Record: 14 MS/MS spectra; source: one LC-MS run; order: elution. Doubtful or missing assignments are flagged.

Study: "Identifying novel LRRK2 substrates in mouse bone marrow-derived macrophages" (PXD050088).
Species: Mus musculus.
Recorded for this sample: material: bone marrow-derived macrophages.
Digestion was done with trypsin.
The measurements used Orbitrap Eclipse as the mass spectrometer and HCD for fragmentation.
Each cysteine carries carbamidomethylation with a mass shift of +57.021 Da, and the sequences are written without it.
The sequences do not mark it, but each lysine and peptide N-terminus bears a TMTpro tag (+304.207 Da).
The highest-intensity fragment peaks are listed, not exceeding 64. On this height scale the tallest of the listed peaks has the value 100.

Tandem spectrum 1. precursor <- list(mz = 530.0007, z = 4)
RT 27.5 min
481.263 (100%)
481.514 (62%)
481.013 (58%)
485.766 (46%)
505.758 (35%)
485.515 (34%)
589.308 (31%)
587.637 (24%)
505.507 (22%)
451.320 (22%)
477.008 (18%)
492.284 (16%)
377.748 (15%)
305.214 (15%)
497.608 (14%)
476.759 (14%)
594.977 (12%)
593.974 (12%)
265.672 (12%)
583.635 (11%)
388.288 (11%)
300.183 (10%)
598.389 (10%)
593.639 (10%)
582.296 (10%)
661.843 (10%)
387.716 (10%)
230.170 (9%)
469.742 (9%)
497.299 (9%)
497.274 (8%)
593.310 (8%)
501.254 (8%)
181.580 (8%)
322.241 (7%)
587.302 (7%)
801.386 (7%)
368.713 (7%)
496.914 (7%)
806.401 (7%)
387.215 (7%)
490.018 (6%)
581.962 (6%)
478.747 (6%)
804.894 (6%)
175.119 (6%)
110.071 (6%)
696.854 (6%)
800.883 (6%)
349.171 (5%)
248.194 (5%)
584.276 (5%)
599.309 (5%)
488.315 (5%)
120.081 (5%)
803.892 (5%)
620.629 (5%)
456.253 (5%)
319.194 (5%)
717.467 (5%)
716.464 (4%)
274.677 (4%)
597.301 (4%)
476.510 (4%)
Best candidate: S[+79.9663]RS[+79.9663]HSDNDRFK, probability 0.95
Elemental formula: C70[13C]14H137N23[15N]4O32P2 | Backbone bonds with an ion: 6 of 10 | Protein match: Serine/arginine-rich splicing factor 10 (Srsf10, Q9R0U0)
Assignments:
  110.071 immonium H
  120.081 immonium F
  265.672 b2-98^2+
  305.214 intact tag
  349.171 b3-98^2+
  377.748 y3^2+
  451.320 y1
  492.284 y5^2+
  505.507 precursor-98^4+
  505.758 precursor-98^4+ M+1
  593.310 y7^2+
  598.389 y2
  661.843 y8^2+

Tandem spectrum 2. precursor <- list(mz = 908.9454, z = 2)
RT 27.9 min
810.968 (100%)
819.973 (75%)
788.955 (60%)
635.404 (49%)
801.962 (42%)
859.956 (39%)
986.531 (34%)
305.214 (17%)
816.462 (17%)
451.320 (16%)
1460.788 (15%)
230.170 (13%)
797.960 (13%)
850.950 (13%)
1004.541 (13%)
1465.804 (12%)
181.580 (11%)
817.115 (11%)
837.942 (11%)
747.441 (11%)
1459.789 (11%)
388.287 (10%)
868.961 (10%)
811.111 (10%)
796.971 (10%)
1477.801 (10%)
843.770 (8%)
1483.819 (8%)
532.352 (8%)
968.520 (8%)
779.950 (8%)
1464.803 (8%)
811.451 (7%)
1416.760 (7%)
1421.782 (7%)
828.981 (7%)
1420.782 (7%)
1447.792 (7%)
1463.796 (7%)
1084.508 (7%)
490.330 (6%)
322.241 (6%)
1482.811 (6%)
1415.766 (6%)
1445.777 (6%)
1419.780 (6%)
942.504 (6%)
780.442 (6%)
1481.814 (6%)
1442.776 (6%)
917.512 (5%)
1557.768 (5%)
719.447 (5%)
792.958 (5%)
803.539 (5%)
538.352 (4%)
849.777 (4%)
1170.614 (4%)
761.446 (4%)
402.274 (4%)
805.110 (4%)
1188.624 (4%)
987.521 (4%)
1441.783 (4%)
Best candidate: ARSQS[+79.9663]TS[+79.9663]PSK, probability 0.70; else ARSQST[+79.9663]S[+79.9663]PSK, probability 0.25
Protein match: Splicing factor, suppressor of white-apricot homolog (Sfswap, Q3USH5)
Assignments, assuming the first:
  305.214 intact tag
  451.320 y1
  532.352 b2
  538.352 y2
  635.404 y3
  719.447 a4
  747.441 b4
  816.462 b5-98
  859.956 precursor-98^2+
  917.512 b6-98
  1084.508 b7-98

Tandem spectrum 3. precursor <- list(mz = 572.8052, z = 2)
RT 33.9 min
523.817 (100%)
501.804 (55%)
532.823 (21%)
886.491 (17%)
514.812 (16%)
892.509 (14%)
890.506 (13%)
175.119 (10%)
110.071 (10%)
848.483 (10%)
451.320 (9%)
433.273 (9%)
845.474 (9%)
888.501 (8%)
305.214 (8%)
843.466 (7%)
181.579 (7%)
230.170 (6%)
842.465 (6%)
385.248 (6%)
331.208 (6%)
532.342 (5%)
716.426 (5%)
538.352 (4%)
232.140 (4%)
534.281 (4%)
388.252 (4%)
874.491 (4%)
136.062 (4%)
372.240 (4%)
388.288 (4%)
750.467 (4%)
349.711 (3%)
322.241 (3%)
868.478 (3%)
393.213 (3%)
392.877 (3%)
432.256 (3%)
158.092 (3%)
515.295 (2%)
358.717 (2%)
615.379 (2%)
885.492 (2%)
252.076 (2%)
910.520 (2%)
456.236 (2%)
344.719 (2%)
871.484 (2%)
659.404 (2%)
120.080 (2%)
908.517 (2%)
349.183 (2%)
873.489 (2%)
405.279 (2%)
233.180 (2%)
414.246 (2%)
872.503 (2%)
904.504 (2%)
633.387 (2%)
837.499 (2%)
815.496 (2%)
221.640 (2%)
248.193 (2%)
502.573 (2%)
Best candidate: QVTT[+79.9663]VGR, probability 0.80; else QVT[+79.9663]TVGR, probability 0.20
Protein match: Large neutral amino acids transporter small subunit 4 (Slc43a2, Q8CGA3)
Assignments, assuming the first:
  158.092 y1-17
  175.119 y1
  232.140 y2
  305.214 intact tag
  331.208 y3
  405.279 a1
  414.246 y4-98
  433.273 b1
  515.295 y5-98
  523.817 precursor-98^2+
  532.342 b2
  615.379 b3-18
  633.387 b3
  716.426 b4-98
  815.496 b5-98

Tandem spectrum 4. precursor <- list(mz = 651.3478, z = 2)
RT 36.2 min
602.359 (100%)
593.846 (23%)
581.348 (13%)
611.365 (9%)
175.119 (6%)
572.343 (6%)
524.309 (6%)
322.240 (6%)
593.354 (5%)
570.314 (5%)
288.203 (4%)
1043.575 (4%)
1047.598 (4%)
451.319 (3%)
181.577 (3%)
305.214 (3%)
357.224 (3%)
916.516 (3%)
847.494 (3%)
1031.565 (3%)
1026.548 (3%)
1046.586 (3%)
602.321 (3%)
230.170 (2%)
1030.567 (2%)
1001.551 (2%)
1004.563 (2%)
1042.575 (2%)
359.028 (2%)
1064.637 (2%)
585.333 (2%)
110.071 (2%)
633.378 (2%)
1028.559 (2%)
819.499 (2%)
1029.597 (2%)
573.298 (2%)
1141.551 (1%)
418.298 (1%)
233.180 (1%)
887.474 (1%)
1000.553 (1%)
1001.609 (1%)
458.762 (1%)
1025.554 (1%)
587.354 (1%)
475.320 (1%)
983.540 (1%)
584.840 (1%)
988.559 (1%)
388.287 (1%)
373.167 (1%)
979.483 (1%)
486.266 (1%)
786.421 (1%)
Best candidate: LGRSES[+79.9663]LR, probability 0.99
Elemental formula: C45[13C]7H94N15[15N]2O19P | Backbone bonds with an ion: 5 of 7
Assignments:
  175.119 y1
  288.203 y2
  305.214 intact tag
  357.224 y3-98
  418.298 b1
  458.762 b6-98^2+
  475.320 b2
  486.266 y4-98
  573.298 y5-98
  602.359 precursor-98^2+
  786.421 y7-98
  819.499 a5
  847.494 b5
  916.516 b6-98
  1029.597 b7-98

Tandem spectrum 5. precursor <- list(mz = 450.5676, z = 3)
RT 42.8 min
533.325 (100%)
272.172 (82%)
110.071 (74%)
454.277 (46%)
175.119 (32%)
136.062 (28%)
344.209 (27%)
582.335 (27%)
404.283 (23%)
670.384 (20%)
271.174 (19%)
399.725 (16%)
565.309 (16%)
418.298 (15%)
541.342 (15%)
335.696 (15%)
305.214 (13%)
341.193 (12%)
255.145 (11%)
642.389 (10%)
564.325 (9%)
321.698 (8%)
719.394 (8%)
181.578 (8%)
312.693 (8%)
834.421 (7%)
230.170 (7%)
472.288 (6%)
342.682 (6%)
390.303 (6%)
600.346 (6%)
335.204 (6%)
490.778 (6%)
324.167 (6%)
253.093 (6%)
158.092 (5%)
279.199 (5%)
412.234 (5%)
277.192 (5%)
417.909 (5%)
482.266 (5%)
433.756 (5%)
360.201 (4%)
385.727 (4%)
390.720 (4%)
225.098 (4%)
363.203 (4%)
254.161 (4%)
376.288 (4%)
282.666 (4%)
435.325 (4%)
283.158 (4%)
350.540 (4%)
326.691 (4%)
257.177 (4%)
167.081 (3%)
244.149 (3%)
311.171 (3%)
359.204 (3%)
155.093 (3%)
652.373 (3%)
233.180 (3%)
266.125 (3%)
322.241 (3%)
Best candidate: LDHQLS[+79.9663]PR, probability 0.99
Elemental formula: C49[13C]7H94N15[15N]2O19P | Backbone bonds with an ion: 6 of 7 | Protein match: FYVE, RhoGEF and PH domain-containing protein 6 (Fgd6, Q69ZL1)
Assignments:
  110.071 immonium H
  158.092 y1-17
  175.119 y1
  225.098 int DH-28
  253.093 int DH
  254.161 y2-18
  255.145 y2-17
  266.125 int HQ
  272.172 y2
  305.214 intact tag
  326.691 b3-18^2+
  335.696 b3^2+
  341.193 y3-98
  360.201 y6-98^2+
  390.303 a1
  390.720 b4-18^2+
  399.725 b4^2+
  417.909 precursor-98^3+
  418.298 b1
  454.277 y4-98
  490.778 b6-98^2+
  533.325 b2
  582.335 y5-98
  642.389 a3
  652.373 b3-18
  670.384 b3
  719.394 y6-98
  834.421 y7-98

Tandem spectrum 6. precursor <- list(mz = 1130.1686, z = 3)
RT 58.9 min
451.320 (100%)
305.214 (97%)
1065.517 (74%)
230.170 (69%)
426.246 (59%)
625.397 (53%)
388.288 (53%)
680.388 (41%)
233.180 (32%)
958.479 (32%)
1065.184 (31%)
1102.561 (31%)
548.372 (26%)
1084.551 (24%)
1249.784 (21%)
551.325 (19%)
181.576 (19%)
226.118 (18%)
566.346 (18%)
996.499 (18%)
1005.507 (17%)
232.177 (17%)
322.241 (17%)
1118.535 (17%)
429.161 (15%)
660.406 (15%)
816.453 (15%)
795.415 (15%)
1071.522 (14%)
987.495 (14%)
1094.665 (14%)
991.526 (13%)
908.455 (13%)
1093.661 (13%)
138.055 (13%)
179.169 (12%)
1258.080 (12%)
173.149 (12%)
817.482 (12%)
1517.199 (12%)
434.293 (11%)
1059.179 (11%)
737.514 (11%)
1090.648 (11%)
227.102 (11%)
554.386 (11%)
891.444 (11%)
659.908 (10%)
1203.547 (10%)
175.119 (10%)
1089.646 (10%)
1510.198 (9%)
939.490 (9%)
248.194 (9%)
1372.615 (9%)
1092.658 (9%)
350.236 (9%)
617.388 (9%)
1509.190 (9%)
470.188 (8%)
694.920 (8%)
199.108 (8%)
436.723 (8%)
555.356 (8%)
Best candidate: KRQIDS[+79.9663]S[+79.9663]EDEDDEDYDNDK, probability 0.98
Elemental formula: C115[13C]21H215N29[15N]6O60P2 | Backbone bonds with an ion: 7 of 18 | Protein match: Chromodomain-helicase-DNA-binding protein 1 (Chd1, P40201)
Assignments:
  305.214 intact tag
  434.293 y1-17
  451.320 y1
  566.346 y2
  625.397 b5^2+
  659.908 b6-98^2+
  660.406 b6-98^2+ M+1
  680.388 y3
  737.514 b1
  795.415 y4
  958.479 y5
  1249.784 b5

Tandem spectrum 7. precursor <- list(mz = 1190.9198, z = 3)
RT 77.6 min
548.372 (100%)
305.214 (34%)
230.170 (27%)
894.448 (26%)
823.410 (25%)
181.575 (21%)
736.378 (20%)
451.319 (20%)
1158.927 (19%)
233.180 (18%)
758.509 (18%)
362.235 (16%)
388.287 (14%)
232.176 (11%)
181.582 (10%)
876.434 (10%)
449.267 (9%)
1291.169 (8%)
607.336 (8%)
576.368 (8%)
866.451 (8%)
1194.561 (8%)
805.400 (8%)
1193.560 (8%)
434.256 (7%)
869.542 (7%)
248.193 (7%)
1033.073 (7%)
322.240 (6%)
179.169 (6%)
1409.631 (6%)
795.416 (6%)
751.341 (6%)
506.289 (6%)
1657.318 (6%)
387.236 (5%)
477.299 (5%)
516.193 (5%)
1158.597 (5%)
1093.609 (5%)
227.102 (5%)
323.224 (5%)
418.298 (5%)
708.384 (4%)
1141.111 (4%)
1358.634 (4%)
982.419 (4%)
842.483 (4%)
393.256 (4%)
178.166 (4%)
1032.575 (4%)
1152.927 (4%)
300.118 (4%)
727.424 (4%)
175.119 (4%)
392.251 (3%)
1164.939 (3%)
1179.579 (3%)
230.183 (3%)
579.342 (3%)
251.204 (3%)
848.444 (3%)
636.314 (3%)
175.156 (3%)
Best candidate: GSGTESAPSDTDAS[+79.9663]LEVERQGPEQPLPK, probability 0.90
Elemental formula: C135[13C]14H243N36[15N]4O58P | Backbone bonds with an ion: 13 of 27 | Protein match: Tectonin beta-propeller repeat-containing protein 1 (Tecpr1, Q80VP0)
Assignments:
  227.102 int PE
  300.118 int PSD
  305.214 intact tag
  362.235 b1
  449.267 b2
  451.319 y1
  506.289 b3
  516.193 int PSDTD
  548.372 y2
  579.342 a4
  607.336 b4
  708.384 a5
  727.424 y10^2+
  736.378 b5
  758.509 y4
  795.416 a6
  805.400 b6-18
  823.410 b6
  866.451 a7
  869.542 y5-17
  876.434 b7-18
  894.448 b7
  1032.575 y16-98^2+
  1033.073 y16-98^2+ M+1
  1193.560 b10
  1194.561 b10 M+1
  1409.631 b12

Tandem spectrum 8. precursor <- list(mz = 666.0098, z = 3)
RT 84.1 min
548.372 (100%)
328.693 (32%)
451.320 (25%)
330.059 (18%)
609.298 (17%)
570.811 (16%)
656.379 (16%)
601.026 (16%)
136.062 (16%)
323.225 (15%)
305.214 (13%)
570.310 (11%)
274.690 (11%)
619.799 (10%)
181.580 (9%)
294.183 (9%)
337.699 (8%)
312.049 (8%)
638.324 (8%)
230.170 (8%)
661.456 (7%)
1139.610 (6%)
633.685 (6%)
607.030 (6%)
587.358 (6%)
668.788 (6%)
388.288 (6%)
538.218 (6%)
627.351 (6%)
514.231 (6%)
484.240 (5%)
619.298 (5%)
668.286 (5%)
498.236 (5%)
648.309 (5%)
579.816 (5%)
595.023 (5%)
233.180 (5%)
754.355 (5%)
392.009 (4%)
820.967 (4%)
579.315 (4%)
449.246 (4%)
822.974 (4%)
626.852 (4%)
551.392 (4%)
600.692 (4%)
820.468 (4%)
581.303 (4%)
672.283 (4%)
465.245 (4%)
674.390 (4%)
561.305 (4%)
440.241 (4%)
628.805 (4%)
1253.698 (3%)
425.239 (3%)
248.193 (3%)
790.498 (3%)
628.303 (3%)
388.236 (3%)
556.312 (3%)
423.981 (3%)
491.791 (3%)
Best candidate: RGS[+79.9663]SPGS[+79.9663]LEIPK, probability 0.80; else RGSS[+79.9663]PGS[+79.9663]LEIPK, probability 0.15
Protein match: Ral GTPase-activating protein subunit alpha-1 (Ralgapa1, Q6GYP7)
Assignments, assuming the first:
  274.690 y2^2+
  294.183 b3-98^2+
  305.214 intact tag
  337.699 b4-98^2+
  451.320 y1
  498.236 b7-98^2+
  538.218 b7-18^2+
  548.372 y2
  587.358 b3-98
  619.298 b9-98^2+
  661.456 y3
  668.286 b9^2+
  668.788 b9^2+ M+1
  674.390 b4-98
  754.355 b4-18
  790.498 y4

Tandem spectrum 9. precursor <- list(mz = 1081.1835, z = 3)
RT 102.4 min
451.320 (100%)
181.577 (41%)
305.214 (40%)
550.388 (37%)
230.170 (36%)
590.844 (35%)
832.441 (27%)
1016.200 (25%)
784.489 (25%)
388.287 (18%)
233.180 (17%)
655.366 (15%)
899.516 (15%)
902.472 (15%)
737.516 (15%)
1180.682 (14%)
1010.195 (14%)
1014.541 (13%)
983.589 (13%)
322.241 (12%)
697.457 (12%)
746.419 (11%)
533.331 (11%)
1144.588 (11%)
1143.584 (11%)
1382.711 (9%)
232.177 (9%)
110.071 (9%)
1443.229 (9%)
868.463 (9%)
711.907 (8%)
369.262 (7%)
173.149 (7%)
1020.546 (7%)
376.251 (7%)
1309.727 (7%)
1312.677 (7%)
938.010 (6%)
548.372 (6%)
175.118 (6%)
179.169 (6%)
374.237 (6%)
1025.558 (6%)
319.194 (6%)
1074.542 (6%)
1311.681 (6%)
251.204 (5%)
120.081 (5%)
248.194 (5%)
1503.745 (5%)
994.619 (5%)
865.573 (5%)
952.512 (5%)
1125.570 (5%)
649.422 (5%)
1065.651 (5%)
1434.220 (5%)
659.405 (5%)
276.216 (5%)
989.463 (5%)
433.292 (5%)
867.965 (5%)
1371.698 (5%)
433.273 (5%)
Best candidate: KQEADELS[+79.9663]GDAS[+79.9663]VEDDSFVK, probability 0.99
Elemental formula: C114[13C]21H218N26[15N]6O54P2 | Backbone bonds with an ion: 14 of 19 | Protein match: SAFB-like transcription modulator (Sltm, Q8CH25)
Assignments:
  120.081 immonium F
  305.214 intact tag
  369.262 b1^2+
  433.292 b2^2+
  451.320 y1
  533.331 b4^2+
  550.388 y2
  590.844 b5^2+
  655.366 b6^2+
  697.457 y3
  711.907 b7^2+
  737.516 b1
  746.419 b8-98^2+
  784.489 y4
  832.441 b10-98^2+
  865.573 b2
  867.965 b11-98^2+
  868.463 b11-98^2+ M+1
  899.516 y5
  994.619 b3
  1014.541 y6
  1065.651 b4
  1125.570 y7-18
  1143.584 y7
  1144.588 y7 M+1
  1180.682 b5
  1309.727 b6
  1311.681 y9-98
  1312.677 y9-98 M+1
  1382.711 y10-98

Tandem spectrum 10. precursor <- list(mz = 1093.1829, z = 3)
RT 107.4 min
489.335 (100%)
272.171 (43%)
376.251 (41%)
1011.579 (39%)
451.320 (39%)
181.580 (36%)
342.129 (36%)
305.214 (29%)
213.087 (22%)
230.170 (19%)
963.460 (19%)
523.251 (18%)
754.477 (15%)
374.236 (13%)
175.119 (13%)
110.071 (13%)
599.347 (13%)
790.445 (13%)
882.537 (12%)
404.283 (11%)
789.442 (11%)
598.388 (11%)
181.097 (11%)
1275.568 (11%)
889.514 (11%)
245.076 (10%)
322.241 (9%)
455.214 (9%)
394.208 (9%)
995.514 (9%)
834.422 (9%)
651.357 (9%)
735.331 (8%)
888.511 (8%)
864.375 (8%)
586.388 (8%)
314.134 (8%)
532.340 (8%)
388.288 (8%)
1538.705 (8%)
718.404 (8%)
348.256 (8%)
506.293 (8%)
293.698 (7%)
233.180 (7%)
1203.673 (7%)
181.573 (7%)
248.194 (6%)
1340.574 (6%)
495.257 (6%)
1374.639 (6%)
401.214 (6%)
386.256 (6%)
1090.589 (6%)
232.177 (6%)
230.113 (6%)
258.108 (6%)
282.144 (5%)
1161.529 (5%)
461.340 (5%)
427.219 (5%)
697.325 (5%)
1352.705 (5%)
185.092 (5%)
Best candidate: ALPPAQEPDEILYVNM[+15.9949]DEGGS[+79.9663]HLEPR, probability 0.98
Elemental formula: C133[13C]7H219N34[15N]2O50PS | Backbone bonds with an ion: 11 of 25 | Protein match: Tyrosine-protein kinase receptor UFO (Axl, Q00993)
Assignments:
  110.071 immonium H
  175.119 y1
  272.171 y2
  305.214 intact tag
  342.129 int EPD
  348.256 a1
  376.251 b1
  394.208 int PPAQ
  401.214 y3
  455.214 int PDEI
  461.340 a2
  489.335 b2
  523.251 int PPAQE
  586.388 b3
  651.357 y5
  754.477 b5
  834.422 y8-98
  882.537 b6
  963.460 y9-98
  1011.579 b7
  1352.705 b10

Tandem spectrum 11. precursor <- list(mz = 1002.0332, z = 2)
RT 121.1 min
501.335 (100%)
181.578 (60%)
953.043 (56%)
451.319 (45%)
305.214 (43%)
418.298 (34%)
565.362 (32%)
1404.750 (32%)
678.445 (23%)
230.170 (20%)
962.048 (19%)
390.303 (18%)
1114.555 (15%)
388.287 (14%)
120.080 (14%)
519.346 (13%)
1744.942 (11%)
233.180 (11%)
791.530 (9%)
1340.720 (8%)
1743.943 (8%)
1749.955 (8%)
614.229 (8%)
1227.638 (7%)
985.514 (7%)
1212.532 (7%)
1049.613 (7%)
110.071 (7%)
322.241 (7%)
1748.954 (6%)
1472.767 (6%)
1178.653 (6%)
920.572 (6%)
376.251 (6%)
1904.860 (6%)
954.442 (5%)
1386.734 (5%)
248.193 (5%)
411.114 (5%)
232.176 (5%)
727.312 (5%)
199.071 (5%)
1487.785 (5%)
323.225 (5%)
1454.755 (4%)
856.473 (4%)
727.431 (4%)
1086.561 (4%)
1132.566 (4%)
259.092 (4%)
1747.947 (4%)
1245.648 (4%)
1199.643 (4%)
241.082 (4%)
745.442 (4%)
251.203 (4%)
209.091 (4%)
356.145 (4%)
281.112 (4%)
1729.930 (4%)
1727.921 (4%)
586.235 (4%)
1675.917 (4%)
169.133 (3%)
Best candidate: LT[+79.9663]PEEEEILNK, probability 0.99
Elemental formula: C73[13C]14H146N15[15N]4O31P | Backbone bonds with an ion: 9 of 10 | Protein match: Small ribosomal subunit protein eS8 (Rps8, P62242)
Assignments:
  241.082 int EE-18
  259.092 int EE
  305.214 intact tag
  356.145 int PEE
  390.303 a1
  418.298 b1
  451.319 y1
  501.335 b2-98
  565.362 y2
  614.229 int PEEEE
  678.445 y3
  727.312 int PEEEEI
  727.431 b4-98
  791.530 y4
  856.473 b5-98
  920.572 y5
  953.043 precursor-98^2+
  954.442 b5
  985.514 b6-98
  1049.613 y6
  1114.555 b7-98
  1178.653 y7
  1212.532 b7
  1227.638 b8-98
  1340.720 b9-98
  1386.734 y9-18
  1404.750 y9
  1454.755 b10-98
  1487.785 y10-98

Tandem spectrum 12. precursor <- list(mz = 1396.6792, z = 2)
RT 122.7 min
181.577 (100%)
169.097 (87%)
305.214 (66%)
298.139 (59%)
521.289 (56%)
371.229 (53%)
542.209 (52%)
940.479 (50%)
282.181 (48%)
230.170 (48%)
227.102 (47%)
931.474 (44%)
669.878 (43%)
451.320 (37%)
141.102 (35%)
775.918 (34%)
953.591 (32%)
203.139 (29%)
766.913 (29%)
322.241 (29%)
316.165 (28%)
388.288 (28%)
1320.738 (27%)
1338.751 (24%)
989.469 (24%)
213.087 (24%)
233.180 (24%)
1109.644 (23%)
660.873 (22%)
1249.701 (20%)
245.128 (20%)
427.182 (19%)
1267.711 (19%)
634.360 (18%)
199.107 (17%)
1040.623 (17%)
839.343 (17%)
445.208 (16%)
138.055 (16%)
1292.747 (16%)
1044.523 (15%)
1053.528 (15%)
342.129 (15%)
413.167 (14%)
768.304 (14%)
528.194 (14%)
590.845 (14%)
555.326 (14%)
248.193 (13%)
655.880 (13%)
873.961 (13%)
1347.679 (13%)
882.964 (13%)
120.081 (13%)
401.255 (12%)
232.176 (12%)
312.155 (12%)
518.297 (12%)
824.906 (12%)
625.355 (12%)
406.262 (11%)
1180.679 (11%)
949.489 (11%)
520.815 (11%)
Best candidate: TDKSS[+79.9663]ASAPDVDDPEAFPALA, probability 0.98
Elemental formula: C106[13C]14H189N24[15N]4O45P | Backbone bonds with an ion: 9 of 20 | Protein match: SERPINE1 mRNA-binding protein 1 (Serbp1, Q9CY58)
Assignments:
  120.081 immonium F
  203.139 y2
  282.181 int PAL
  298.139 int PEA
  305.214 intact tag
  312.155 int PDV
  316.165 int AFP
  342.129 int DPE
  371.229 y4
  406.262 b1
  413.167 int DPEA
  427.182 int PDVD
  445.208 int PEAF
  518.297 y5
  521.289 b2
  542.209 int PDVDD
  775.918 b10-98^2+
  824.906 b10^2+
  882.964 b12-98^2+
  940.479 b13-98^2+
  953.591 b3
  989.469 b13^2+
  1040.623 b4
  1053.528 b15-98^2+
  1109.644 b5-98
  1180.679 b6-98
  1267.711 b7-98
  1338.751 b8-98
  1347.679 precursor-98^2+

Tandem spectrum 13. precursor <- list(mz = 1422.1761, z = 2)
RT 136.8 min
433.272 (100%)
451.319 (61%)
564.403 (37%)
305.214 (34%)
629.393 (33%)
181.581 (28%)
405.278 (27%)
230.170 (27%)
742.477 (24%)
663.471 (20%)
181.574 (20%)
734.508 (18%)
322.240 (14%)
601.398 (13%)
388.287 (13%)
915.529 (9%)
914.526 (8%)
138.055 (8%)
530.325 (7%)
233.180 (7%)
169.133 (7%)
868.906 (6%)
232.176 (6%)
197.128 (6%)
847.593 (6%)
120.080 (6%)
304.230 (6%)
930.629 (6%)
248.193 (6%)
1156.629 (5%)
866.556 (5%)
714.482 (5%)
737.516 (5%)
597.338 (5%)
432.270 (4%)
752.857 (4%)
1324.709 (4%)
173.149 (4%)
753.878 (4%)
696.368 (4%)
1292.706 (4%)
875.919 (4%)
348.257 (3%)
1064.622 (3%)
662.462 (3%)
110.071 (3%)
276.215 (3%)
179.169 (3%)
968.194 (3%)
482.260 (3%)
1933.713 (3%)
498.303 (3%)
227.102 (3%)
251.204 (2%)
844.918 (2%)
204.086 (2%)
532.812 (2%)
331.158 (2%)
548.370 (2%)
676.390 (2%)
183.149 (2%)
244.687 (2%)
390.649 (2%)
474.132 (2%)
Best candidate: QPVIGDQNS[+79.9663]DS[+79.9663]DEM[+15.9949]LAVLK, probability 0.99
Elemental formula: C102[13C]14H195N25[15N]4O46P2S | Backbone bonds with an ion: 11 of 18 | Protein match: Transcriptional regulator ATRX (Atrx, Q61687)
Assignments:
  169.133 int PV-28
  197.128 int PV
  305.214 intact tag
  405.278 a1
  433.272 b1
  451.319 y1
  482.260 int PVIGD
  530.325 b2
  564.403 y2
  601.398 a3
  629.393 b3
  663.471 y3
  714.482 a4
  734.508 y4
  742.477 b4
  847.593 y5
  914.526 b6
  915.529 b6 M+1
  930.629 y6-64
  1156.629 b8

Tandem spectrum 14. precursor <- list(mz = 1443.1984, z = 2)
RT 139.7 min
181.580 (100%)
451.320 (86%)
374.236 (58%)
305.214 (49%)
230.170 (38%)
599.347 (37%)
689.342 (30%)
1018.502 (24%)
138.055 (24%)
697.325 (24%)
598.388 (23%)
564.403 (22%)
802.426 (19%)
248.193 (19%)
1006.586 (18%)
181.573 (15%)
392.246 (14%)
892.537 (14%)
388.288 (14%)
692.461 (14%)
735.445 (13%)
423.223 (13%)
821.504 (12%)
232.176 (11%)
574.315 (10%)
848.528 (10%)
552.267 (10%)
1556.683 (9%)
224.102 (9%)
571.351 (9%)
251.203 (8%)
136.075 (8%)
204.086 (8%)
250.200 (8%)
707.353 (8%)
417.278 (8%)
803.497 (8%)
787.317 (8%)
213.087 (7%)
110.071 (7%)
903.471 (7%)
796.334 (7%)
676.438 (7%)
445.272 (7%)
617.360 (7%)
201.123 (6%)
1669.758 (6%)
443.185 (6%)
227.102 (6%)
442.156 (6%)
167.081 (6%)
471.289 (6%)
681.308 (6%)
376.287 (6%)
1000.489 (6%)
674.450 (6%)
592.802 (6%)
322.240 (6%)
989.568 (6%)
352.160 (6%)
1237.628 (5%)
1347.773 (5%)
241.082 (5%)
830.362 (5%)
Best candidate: S[+79.9663]AEDLTDGSYDDILNAEQLK, probability 0.99
Elemental formula: C108[13C]14H196N25[15N]4O48P | Backbone bonds with an ion: 8 of 19 | Protein match: Armadillo repeat-containing protein 10 (Armc10, Q9D0L7)
Assignments:
  136.075 immonium Y
  305.214 intact tag
  443.185 int NAEQ
  445.272 b2-98
  451.320 y1
  564.403 y2
  574.315 b3-98
  674.450 y3-18
  689.342 b4-98
  692.461 y3
  787.317 b4
  802.426 b5-98
  803.497 y4-18
  821.504 y4
  892.537 y5
  903.471 b6-98
  1006.586 y6
  1018.502 b7-98
  1347.773 y9